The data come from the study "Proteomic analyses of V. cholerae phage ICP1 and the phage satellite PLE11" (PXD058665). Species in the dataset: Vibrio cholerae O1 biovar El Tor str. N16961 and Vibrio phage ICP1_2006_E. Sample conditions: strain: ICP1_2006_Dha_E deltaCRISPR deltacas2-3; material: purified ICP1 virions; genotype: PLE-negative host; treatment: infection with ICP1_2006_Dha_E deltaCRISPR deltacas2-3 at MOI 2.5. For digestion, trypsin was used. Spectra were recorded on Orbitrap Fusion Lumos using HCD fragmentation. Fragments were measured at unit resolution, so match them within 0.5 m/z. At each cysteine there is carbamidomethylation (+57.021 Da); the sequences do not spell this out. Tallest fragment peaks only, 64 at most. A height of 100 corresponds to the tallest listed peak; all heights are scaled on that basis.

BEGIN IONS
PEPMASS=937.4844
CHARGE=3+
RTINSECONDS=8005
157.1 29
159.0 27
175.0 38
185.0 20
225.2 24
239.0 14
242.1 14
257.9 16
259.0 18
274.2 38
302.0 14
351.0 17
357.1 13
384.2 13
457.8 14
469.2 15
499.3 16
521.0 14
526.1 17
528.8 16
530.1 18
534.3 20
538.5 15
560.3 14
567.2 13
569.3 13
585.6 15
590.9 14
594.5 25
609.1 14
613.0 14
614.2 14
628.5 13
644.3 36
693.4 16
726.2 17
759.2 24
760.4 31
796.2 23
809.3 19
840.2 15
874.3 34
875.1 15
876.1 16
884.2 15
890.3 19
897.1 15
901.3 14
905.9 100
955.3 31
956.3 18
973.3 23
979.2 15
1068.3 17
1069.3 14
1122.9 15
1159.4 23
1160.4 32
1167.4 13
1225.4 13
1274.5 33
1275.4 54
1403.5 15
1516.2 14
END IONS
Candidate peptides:
* AIGTSHWSDLVQIKDWVDDQIEVR, almost certain
Mods: none
Monoisotopic mass: 2809.4035 Da
Precursor mass error: +9.9 ppm
Bonds covered: 15 of 23
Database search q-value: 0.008
Observed mass: 2809.431 Da
Peptide ends: one end was not made by the enzyme
Order not fixed by the main ion series: A1-I2, T4-H6, W7-S8, Q12-K14, Q20-E22
Ion assignments:
ion	m/z
y1	175.0
y2	274.2
y5	644.3
y6	759.2
y7	874.3
y8	973.3
y9	1159.4
y10	1274.5
y18 2+	1122.9
y22 3+	876.1
b2	185.0
b3	242.1
b6	567.2
b8	840.2
b9	955.3
b10	1068.3
b11	1167.4
a2	157.1
b14-NH3 2+ or b14-H2O 2+	760.4
Imm-W	159.0
y7 M+1	875.1
b9 M+1	956.3
b10 M+1	1069.3